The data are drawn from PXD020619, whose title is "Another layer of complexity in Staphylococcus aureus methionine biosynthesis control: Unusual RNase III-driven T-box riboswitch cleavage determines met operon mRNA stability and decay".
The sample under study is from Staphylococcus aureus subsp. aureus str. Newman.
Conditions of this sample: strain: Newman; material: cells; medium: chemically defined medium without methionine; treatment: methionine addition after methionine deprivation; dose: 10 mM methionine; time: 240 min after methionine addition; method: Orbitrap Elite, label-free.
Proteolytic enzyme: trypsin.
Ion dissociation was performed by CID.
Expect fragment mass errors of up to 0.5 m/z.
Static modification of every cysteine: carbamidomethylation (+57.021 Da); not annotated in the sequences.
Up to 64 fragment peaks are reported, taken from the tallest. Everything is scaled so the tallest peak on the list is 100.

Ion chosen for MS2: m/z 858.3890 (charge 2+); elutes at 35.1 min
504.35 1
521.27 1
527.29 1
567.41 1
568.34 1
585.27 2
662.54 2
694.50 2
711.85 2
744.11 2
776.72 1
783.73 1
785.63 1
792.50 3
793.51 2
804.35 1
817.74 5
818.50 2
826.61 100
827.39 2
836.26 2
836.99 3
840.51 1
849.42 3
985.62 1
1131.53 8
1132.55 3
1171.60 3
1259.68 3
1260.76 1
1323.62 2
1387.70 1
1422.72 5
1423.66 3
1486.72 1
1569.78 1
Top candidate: TQVSEWERDQYM[Oxidation]K - 99%
Mods: oxidation on M12
Precursor mass error: +0.8 ppm
Intensity explained: 20%
Backbone bonds with an ion: 6 of 12
Measured neutral mass: 1714.763 Da
Stretches of unproven order: T1-Q2, V3-E5, W6-D9
Fragment matches:
504.35 1 unassigned
521.27 1 unassigned
527.29 1 unassigned
567.41 1 unassigned
568.34 1 unassigned
585.27 2 unassigned
662.54 2 unassigned
694.50 2 unassigned
711.85 2 b11(2+)
744.11 2 y11(2+)
776.72 1 unassigned
783.73 1 unassigned
785.63 1 unassigned
792.50 3 unassigned
793.51 2 unassigned
804.35 1 unassigned
817.74 5 unassigned
818.50 2 unassigned
826.61 100 unassigned
827.39 2 unassigned
836.26 2 unassigned
836.99 3 unassigned
840.51 1 unassigned
849.42 3 prec-H2O(2+)
985.62 1 unassigned
1131.53 8 b9
1132.55 3 b9 isotope
1171.60 3 y8
1259.68 3 b10
1260.76 1 b10 isotope
1323.62 2 unassigned
1387.70 1 unassigned
1422.72 5 b11
1423.66 3 b11 isotope
1486.72 1 unassigned
1569.78 1 b12